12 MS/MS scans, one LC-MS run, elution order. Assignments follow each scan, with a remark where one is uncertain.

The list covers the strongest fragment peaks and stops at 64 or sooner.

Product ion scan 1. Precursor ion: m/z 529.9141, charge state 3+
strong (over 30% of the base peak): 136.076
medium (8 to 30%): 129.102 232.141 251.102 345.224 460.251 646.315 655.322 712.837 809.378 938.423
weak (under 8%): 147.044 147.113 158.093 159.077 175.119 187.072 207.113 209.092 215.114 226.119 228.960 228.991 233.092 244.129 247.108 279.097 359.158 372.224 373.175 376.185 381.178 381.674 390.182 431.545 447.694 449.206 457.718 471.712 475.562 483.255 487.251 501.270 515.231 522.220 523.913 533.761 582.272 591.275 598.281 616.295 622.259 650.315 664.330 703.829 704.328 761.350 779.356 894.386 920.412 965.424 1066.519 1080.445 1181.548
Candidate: YDKDKEYDADLGR (confident)
Mods: none | Formula: C68H102N18O26 | Calculated monoisotopic mass: 1586.7213 Da | Measured neutral mass: 1586.720 Da
Fragment matches: 136.076 is imm. Y, 158.093 is y1-NH3, 159.077 is internal-DA-CO, 175.119 is y1, 187.072 is internal-DA, 215.114 is y2-NH3, 232.141 is y2, 244.129 is internal-DK, 251.102 is a2, 279.097 is b2, 345.224 is y3, 359.158 is internal-DKD, 372.224 is internal-KDK, 373.175 is internal-DKE, 381.178 is b6-H2O^2, 390.182 is b6^2, 460.251 is y4, 471.712 is b7^2, 475.562 is y12^3, 487.251 is internal-DKDK, 501.270 is internal-KDKE, 522.220 is b4, 523.913 is p-H2O^3, 533.761 is y9^2, 582.272 is y10-H2O^2, 591.275 is y10^2, 622.259 is b10^2, 646.315 is y6, 650.315 is b5, 655.322 is y11^2, 703.829 is y12-H2O^2, 704.328 is y12-NH3^2, 712.837 is y12^2, 761.350 is b6-H2O, 779.356 is b6, 809.378 is y7, 920.412 is y8-H2O, 938.423 is y8, 1066.519 is y9, 1181.548 is y10

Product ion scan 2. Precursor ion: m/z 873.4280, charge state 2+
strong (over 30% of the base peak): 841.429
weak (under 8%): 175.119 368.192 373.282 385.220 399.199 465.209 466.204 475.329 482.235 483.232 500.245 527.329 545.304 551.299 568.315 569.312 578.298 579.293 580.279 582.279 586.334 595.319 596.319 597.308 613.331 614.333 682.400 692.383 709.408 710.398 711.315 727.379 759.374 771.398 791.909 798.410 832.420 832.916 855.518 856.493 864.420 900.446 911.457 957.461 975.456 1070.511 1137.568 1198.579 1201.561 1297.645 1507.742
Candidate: LDRVQSM[Oxidation]EPEIQER (fairly confident)
Mods: oxidation on M7 | Formula: C71H120N22O27S | Calculated monoisotopic mass: 1744.8414 Da | Measured neutral mass: 1744.841 Da
Fragment matches: 175.119 is y1, 368.192 is b3-NH3, 385.220 is b3, 545.304 is y4, 595.319 is b5-NH3, 727.379 is y12-CH4SO^2, 759.374 is y12^2, 771.398 is y6, 841.429 is p-CH4SO^2, 864.420 is p-H2O^2, 900.446 is y7, 911.457 is b8-CH4SO, 975.456 is b8, 1070.511 is y9-CH4SO, 1198.579 is y10-CH4SO, 1201.561 is b10, 1297.645 is y11-CH4SO, 1507.742 is b13-CH4SO

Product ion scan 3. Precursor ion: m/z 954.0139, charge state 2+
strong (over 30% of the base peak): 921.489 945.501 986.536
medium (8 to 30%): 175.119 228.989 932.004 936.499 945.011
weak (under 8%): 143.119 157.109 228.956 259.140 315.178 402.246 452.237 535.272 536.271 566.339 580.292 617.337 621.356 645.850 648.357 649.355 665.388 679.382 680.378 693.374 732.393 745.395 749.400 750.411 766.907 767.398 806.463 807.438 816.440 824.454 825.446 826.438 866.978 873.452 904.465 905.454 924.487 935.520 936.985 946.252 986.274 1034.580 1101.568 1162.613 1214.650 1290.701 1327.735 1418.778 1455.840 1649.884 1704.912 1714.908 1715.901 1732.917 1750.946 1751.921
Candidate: RTGHQILDIQQQGGVTR (confident)
Mods: none | Formula: C79H135N29O26 | Calculated monoisotopic mass: 1906.0133 Da | Measured neutral mass: 1906.013 Da
Fragment matches: 157.109 is y1-H2O, 175.119 is y1, 259.140 is y2-NH3, 315.178 is b3, 452.237 is b4, 580.292 is b5, 617.337 is y6, 645.850 is b11^2, 665.388 is a6, 693.374 is b6, 745.395 is y7, 766.907 is b14^2, 806.463 is b7, 807.438 is b15-H2O^2, 816.440 is b15^2, 825.446 is y15^2, 873.452 is y8, 904.465 is b8-NH3, 921.489 is b8, 945.011 is p-H2O^2, 945.501 is p-NH3^2, 986.536 is y9, 1034.580 is b9, 1101.568 is y10, 1214.650 is y11, 1290.701 is b11, 1327.735 is y12, 1649.884 is y15, 1704.912 is a16, 1714.908 is b16-H2O, 1715.901 is b16-NH3, 1732.917 is b16, 1750.946 is y16

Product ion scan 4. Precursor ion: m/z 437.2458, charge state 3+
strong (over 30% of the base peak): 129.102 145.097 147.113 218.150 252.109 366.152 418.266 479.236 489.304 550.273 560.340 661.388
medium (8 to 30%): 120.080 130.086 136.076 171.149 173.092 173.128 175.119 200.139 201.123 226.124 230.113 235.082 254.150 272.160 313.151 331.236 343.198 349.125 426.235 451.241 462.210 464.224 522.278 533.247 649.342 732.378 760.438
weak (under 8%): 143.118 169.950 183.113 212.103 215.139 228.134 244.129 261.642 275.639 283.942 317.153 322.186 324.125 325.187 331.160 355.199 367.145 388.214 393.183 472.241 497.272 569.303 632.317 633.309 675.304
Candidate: NHNLAVTAASLAK (confident)
Mods: none | Formula: C56H96N18O18 | Calculated monoisotopic mass: 1308.7150 Da | Measured neutral mass: 1308.716 Da
Fragment matches: 129.102 is y1-H2O, 130.086 is y1-NH3, 145.097 is internal-TA-CO, 147.113 is y1, 173.092 is internal-TA, 200.139 is y2-H2O, 201.123 is y2-NH3, 212.103 is internal-AAS-H2O, 218.150 is y2, 228.134 is internal-NL, 230.113 is internal-AAS, 235.082 is b2-NH3, 244.129 is internal-TAA, 252.109 is b2, 272.160 is y6-NH3^2, 275.639 is b5^2, 331.160 is internal-TAAS, 331.236 is y3, 343.198 is internal-AVTA, 349.125 is b3-NH3, 366.152 is b3, 418.266 is y4, 451.241 is a4, 462.210 is b4-NH3, 479.236 is b4, 489.304 is y5, 522.278 is a5, 533.247 is b5-NH3, 550.273 is b5, 560.340 is y6, 632.317 is b6-NH3, 649.342 is b6, 661.388 is y7, 732.378 is b7-H2O

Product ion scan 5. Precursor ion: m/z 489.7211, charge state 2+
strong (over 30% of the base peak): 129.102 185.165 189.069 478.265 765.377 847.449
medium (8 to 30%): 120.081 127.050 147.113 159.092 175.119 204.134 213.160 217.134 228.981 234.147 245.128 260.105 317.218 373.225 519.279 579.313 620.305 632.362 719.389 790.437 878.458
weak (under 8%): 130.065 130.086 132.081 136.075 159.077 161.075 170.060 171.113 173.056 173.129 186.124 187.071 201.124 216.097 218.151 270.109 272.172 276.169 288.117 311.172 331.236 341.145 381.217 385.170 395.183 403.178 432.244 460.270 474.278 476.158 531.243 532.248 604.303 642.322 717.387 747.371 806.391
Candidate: GDWC[Carbamidomethyl]ELAK (fairly confident)
Mods: carbamidomethylation on C4 | Formula: C42H63N11O14S | Calculated monoisotopic mass: 977.4277 Da | Measured neutral mass: 977.428 Da
Fragment matches: 129.102 is y1-H2O, 130.086 is y1-NH3, 147.113 is y1, 159.092 is imm. W, 173.056 is b2, 201.124 is y2-NH3, 218.151 is y2, 331.236 is y3, 395.183 is y6-NH3^2, 460.270 is y4, 620.305 is y5, 806.391 is y6

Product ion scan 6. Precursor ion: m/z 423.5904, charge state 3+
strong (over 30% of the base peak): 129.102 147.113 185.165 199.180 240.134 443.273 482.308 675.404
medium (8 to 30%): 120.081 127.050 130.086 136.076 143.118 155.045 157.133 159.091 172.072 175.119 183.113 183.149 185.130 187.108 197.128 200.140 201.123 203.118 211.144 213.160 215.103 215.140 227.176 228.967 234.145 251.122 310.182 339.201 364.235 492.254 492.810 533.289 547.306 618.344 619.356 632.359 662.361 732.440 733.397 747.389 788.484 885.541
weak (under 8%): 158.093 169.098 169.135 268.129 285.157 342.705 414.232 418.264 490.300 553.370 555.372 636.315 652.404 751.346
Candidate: GNIVPLKEALSK (confident)
Mods: none | Formula: C57H101N15O17 | Calculated monoisotopic mass: 1267.7500 Da | Measured neutral mass: 1267.749 Da
Fragment matches: 129.102 is y1-H2O, 130.086 is y1-NH3, 147.113 is y1, 155.045 is b2-NH3, 172.072 is b2, 201.123 is y4-NH3^2, 234.145 is y2, 268.129 is b3-NH3, 285.157 is b3, 418.264 is y4, 443.273 is y8^2, 492.810 is y9^2, 547.306 is y5, 652.404 is internal-PLKEAL, 675.404 is y6, 788.484 is y7, 885.541 is y8

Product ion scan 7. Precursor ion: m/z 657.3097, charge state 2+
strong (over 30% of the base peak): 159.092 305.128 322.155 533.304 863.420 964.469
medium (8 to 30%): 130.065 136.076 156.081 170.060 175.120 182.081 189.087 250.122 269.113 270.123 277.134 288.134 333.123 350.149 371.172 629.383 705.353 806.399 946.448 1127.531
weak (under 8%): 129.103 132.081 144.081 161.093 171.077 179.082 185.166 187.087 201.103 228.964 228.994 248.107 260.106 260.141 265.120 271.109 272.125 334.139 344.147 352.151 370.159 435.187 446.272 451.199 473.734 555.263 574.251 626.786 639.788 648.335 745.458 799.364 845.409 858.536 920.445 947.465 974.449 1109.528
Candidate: WYTGTGDSGLTR (confident)
Mods: none | Formula: C57H84N16O20 | Calculated monoisotopic mass: 1312.6048 Da | Measured neutral mass: 1312.605 Da
Fragment matches: 136.076 is imm. Y, 159.092 is imm. W, 175.120 is y1, 265.120 is internal-YT, 322.155 is a2, 350.149 is b2, 446.272 is y4, 451.199 is b3, 473.734 is y10-H2O^2, 533.304 is y5, 555.263 is y11-H2O^2, 648.335 is y6, 705.353 is y7, 806.399 is y8, 845.409 is y9-H2O, 863.420 is y9, 964.469 is y10, 1109.528 is y11-H2O, 1127.531 is y11

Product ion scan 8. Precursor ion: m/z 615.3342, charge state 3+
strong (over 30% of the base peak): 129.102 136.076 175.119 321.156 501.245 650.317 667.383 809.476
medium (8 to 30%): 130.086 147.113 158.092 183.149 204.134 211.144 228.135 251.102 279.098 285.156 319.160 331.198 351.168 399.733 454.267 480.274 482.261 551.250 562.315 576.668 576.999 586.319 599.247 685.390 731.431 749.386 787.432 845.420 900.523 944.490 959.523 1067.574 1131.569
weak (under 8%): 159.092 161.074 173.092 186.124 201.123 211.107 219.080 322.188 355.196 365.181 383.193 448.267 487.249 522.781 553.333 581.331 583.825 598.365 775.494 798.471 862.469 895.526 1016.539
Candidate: DMGKTVGVGVINDVKPSK (fairly confident)
Mods: none | Formula: C79H138N22O26S | Calculated monoisotopic mass: 1842.9873 Da | Measured neutral mass: 1842.981 Da
Fragment matches: 129.102 is y1-H2O, 130.086 is y1-NH3, 147.113 is y1, 219.080 is a2, 331.198 is y3, 576.999 is y17^3, 787.432 is y7, 845.420 is b9, 900.523 is y8, 944.490 is b10

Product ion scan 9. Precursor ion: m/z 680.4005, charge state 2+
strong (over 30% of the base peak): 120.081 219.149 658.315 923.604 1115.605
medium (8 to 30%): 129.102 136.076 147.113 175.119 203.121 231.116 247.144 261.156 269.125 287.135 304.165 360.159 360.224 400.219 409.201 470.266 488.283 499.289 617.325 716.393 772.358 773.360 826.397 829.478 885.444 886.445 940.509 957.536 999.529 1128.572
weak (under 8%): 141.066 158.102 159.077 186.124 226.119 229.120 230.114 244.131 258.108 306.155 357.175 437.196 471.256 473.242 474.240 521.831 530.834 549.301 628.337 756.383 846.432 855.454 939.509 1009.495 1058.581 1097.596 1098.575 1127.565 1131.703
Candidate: MPAHPIALQLIR (fairly confident)
Mods: none | Formula: C62H106N18O14S | Calculated monoisotopic mass: 1358.7857 Da | Measured neutral mass: 1358.786 Da
Fragment matches: 175.119 is y1, 409.201 is a4, 437.196 is b4, 471.256 is b9-H2O^2, 530.834 is y9^2, 923.604 is y8, 1131.703 is y10
Looks chimeric with: FVGTQLVEQVNK [z=2] - 147.113 is y1, 247.144 is b2, 261.156 is y2, 304.165 is b3, 360.224 is y3, 488.283 is y4, 617.325 is y5, 716.393 is y6, 829.478 is y7, 957.536 is y8, 1058.581 is y9, 1115.605 is y10

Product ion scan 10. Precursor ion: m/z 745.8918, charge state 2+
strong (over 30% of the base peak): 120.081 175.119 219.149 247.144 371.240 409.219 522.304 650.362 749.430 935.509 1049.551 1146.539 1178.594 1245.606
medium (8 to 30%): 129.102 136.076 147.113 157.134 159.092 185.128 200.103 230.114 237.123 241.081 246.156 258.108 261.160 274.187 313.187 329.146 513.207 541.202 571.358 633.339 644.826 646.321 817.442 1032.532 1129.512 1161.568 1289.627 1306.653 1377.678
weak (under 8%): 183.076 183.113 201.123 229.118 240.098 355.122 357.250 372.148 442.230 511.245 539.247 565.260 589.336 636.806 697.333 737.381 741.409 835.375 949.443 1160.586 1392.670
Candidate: LAQENWVQLYAR (confident)
Mods: none | Formula: C68H103N19O19 | Calculated monoisotopic mass: 1489.7678 Da | Measured neutral mass: 1489.769 Da
Fragment matches: 136.076 is imm. Y, 157.134 is a2, 159.092 is imm. W, 175.119 is y1, 185.128 is b2, 200.103 is internal-AQ, 230.114 is internal-QE-CO, 240.098 is internal-QE-H2O, 246.156 is y2, 258.108 is internal-QE, 313.187 is b3, 329.146 is internal-AQE, 372.148 is internal-QEN, 409.219 is y3, 442.230 is b4, 522.304 is y4, 539.247 is b5-NH3, 633.339 is y5-NH3, 644.826 is y10-H2O^2, 650.362 is y5, 737.381 is p-NH3^2, 749.430 is y6, 935.509 is y7, 1032.532 is y8-NH3, 1049.551 is y8, 1160.586 is y9-H2O, 1161.568 is y9-NH3, 1178.594 is y9, 1289.627 is y10-NH3, 1306.653 is y10, 1377.678 is y11

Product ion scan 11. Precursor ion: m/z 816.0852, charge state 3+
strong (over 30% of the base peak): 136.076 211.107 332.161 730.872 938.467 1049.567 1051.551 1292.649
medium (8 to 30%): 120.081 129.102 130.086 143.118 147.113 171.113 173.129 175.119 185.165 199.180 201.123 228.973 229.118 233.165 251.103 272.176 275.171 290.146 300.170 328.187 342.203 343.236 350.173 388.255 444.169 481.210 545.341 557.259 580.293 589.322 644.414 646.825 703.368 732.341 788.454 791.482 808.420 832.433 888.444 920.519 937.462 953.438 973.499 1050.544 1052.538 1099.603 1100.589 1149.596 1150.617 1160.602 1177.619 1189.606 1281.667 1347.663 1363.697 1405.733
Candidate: IFDTTLRDGEQAPGIDLTIDQK (tentative)
Measured neutral mass: 2445.234 Da
Fragment matches: 120.081 is imm. F, 129.102 is y1-H2O, 130.086 is y1-NH3, 147.113 is y1, 233.165 is a2, 275.171 is y2, 832.433 is y7, 1099.603 is y10, 1281.667 is y12-NH3, 1347.663 is b12
Looks chimeric with: VSYMVIEGEYALGAK [z=2] - 350.173 is b3, 388.255 is y4, 481.210 is b4, 808.420 is y8, 937.462 is y9, 1050.544 is y10

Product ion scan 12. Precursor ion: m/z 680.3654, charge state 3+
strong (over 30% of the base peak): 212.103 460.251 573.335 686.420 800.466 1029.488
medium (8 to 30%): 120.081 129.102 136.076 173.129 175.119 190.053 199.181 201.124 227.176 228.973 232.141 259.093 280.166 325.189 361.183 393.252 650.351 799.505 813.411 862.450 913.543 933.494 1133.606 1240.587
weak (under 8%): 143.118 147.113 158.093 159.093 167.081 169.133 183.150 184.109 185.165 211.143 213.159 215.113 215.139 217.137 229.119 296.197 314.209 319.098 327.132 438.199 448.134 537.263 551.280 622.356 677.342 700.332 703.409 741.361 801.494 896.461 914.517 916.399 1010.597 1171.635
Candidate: LPAGPDVYTDPNLIIVEGR (confident)
Mods: none | Formula: C92H147N23O29 | Calculated monoisotopic mass: 2038.0735 Da | Measured neutral mass: 2038.074 Da
Fragment matches: 136.076 is imm. Y, 158.093 is y1-NH3, 175.119 is y1, 183.150 is a2, 184.109 is internal-PN-CO, 185.165 is internal-IV-CO, 201.124 is internal-VE-CO, 211.143 is b2, 212.103 is internal-PN, 213.159 is internal-IV, 215.113 is y2-NH3, 229.119 is internal-VE, 232.141 is y2, 325.189 is internal-PNL, 327.132 is internal-DPN, 361.183 is y3, 438.199 is internal-PAGPD, 460.251 is y4, 537.263 is internal-PAGPDV, 551.280 is b6, 573.335 is y5, 622.356 is a7, 650.351 is b7, 686.420 is y6, 799.505 is y7, 813.411 is b8, 913.543 is y8, 1010.597 is y9, 1029.488 is b10, 1240.587 is b12
Looks chimeric with: LLSLAGSLEELSK [z=2] - 147.113 is y1, 227.176 is b2, 314.209 is b3, 862.450 is y8, 933.494 is y9, 1133.606 is y11

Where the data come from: Recorded for this sample: organism: Metallosphaera javensis; material: whole cells; treatment: none (host monoculture). Protein cleavage by trypsin. Instrument used: Orbitrap Exploris 480. Fragmentation used: HCD.